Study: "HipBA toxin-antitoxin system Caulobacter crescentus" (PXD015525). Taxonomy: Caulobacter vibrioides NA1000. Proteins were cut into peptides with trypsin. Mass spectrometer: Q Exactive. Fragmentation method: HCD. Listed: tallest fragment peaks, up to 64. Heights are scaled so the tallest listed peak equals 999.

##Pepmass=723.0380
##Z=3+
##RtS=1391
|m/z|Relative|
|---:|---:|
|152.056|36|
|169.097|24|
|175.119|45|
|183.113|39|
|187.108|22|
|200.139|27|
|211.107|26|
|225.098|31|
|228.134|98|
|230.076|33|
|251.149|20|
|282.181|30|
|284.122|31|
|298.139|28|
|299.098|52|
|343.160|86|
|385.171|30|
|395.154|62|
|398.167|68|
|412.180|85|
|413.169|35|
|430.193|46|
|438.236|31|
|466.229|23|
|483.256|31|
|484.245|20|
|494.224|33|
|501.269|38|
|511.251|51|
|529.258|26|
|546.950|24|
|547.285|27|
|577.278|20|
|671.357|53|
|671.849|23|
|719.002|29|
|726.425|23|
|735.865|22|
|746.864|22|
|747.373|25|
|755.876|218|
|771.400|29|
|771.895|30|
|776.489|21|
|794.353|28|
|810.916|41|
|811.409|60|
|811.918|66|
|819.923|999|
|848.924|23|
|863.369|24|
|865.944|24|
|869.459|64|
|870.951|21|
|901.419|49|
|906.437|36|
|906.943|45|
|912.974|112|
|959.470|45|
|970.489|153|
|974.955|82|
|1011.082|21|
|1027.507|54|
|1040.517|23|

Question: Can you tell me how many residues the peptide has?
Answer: It contains 19 residues.

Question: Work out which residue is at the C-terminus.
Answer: K, that is, lysine.

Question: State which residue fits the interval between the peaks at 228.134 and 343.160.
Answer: The gap equals 115.026 and corresponds to aspartate (D), which has a residue mass of 115.027.

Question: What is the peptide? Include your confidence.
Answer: LNDSVPAEYVGMDRFVARK
Est. probability: 99%

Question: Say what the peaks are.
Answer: 819.923 -> y14^2 | 970.489 -> y17^2 | 912.974 -> y16^2 | 228.134 -> b2 | 343.160 -> b3 | 412.180 -> b4-H2O | 811.918 -> y14-NH3^2 M+1 | 869.459 -> y15^2 | 811.409 -> y14-NH3^2 | 1027.507 -> y18^2 | 671.357 -> y11^2 | 511.251 -> b5-H2O | 430.193 -> b4 | 810.916 -> y14-H2O^2 | 501.269 -> a5 | 413.169 -> b4-NH3 | 230.076 -> internal ND | 771.895 -> y13^2 M+1 | 771.400 -> y13^2 | 298.139 -> internal PAE | 200.139 -> a2 | 529.258 -> b5 | 211.107 -> b2-NH3 | 169.097 -> internal PA | 187.108 -> internal SV | 776.489 -> y6

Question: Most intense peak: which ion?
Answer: Assignment for m/z 819.923: y14^2, i.e. the last 14 residues (PAEYVGMDRFVARK), charge 2+.

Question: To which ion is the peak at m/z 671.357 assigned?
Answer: The peak at m/z 671.357 comes from y11^2, that is, the last 11 residues (YVGMDRFVARK), charge 2+.

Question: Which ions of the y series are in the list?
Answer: y6, y11, y13, y14, y15, y16, y17 and y18.